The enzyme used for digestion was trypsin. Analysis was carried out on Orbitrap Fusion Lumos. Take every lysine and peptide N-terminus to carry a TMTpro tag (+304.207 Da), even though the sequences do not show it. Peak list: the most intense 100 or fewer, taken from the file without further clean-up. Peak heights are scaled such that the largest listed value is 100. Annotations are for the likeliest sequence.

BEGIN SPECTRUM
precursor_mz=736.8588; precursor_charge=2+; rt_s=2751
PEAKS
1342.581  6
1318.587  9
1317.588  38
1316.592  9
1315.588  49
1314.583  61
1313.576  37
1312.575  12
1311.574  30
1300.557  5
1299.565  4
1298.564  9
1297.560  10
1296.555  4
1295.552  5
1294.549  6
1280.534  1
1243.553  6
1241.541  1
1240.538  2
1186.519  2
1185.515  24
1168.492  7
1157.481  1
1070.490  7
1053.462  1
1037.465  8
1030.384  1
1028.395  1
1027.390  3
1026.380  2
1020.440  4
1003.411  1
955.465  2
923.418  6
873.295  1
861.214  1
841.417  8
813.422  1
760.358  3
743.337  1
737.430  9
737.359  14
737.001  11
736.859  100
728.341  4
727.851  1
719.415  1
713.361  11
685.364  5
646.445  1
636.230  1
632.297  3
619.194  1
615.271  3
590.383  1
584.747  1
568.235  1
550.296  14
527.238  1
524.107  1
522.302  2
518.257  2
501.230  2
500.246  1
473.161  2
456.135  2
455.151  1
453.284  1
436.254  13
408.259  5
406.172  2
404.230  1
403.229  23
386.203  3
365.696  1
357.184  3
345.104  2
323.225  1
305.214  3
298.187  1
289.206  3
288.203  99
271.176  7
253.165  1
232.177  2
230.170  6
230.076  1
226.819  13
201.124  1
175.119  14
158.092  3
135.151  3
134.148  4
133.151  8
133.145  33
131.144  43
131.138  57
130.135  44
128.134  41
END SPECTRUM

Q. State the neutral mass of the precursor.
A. 1471.703 Da = 2 × (m/z − 1.00728).

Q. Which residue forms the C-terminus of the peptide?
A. The residue is arginine (R).

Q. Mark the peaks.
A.
  175.119 y1 +R
  288.203 y2 +L
  403.229 y3 +D
  518.257 y4 +D
  632.297 y5 +N
  760.358 y6 +Q
  923.418 y7 +Y
  1037.465 y8 +N
  436.254 b1 +M
  550.296 b2 +N
  713.361 b3 +Y
  841.417 b4 +Q
  955.465 b5 +N
  1070.490 b6 +D
  1185.515 b7 +D
  158.092 y1-NH3
  271.176 y2-NH3
  386.203 y3-NH3
  500.246 y4-H2O
  501.230 y4-NH3
  615.271 y5-NH3
  743.337 y6-NH3
  1020.440 y8-NH3
  1053.462 b6-NH3
  1168.492 b7-NH3
  408.259 a1
  522.302 a2
  685.364 a3
  813.422 a4
  727.851 precursor-H2O++
  728.341 precursor-NH3++
  736.859 precursor++
  230.076 ND internal
  345.104 NDD internal
  406.172 NYQ internal
  473.161 QNDD internal
  305.214 tag ion
  128.134 tag reporter
  130.135 tag reporter
  131.138 tag reporter
  131.144 tag reporter
  133.145 tag reporter
  133.151 tag reporter
  134.148 tag reporter
  135.151 tag reporter
  289.206 y2 isotope
  404.230 y3 isotope
  737.359 precursor++ isotope
  1186.519 b7 isotope

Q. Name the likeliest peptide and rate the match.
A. MNYQNDDLR
Confidence: 0.99
Runners-up: none close

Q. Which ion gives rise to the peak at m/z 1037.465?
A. The ion observed at m/z 1037.465 is y8. It represents the last 8 residues (NYQNDDLR), charge 1+.

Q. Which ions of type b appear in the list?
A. b1, b2, b3, b4, b5, b6 and b7.

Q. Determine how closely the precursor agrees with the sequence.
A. With a calculated m/z of 736.8598, the error comes to -1.3 ppm.